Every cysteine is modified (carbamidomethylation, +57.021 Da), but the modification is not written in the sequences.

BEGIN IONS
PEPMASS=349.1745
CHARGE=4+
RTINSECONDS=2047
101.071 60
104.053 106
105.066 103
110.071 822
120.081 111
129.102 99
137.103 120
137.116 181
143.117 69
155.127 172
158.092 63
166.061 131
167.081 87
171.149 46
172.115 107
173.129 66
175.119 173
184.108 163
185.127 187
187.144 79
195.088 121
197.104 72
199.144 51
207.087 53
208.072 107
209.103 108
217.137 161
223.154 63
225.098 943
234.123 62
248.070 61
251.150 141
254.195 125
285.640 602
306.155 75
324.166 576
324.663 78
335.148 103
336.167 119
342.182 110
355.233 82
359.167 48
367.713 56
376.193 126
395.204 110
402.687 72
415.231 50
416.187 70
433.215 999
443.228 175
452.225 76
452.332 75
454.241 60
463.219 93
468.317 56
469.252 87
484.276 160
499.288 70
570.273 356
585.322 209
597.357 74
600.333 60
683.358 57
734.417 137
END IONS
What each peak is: 175.119 is y1 +R, 376.193 is y4 +GGS, 433.215 is y5 +G, 570.273 is y6 +H, 285.640 is y6^2, 683.358 is y7 +L, 342.182 is y7^2, 225.098 is b2 +SH, 324.166 is b3 +V, 395.204 is b4 +A, 452.225 is b5 +G, 158.092 is y1-NH3, 359.167 is y4-NH3, 416.187 is y5-NH3, 463.219 is y9-NH3^2, 207.087 is b2-H2O, 306.155 is b3-H2O, 197.104 is a2, 195.088 is int HG, 223.154 is int LH-CO, 251.150 is int LH, 101.071 is Imm-Q, 104.053 is Imm-M, 110.071 is Imm-H
Hits:
  SHVAGQMLHGGGSR (confidence 99%)
Modifications: none | Chemical formula: C56H92N22O18S | Precursor error: +0.6 ppm | Matched intensity: 59% | Bond coverage: 9 of 13 | From protein: Carnitine O-acetyltransferase (CRAT, P43155) | Protein's organism: Homo sapiens

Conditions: This sample is of Homo sapiens origin. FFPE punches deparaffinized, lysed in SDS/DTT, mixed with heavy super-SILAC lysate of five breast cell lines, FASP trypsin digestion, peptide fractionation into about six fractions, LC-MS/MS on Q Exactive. The digest was prepared with trypsin. Fragmentation by HCD.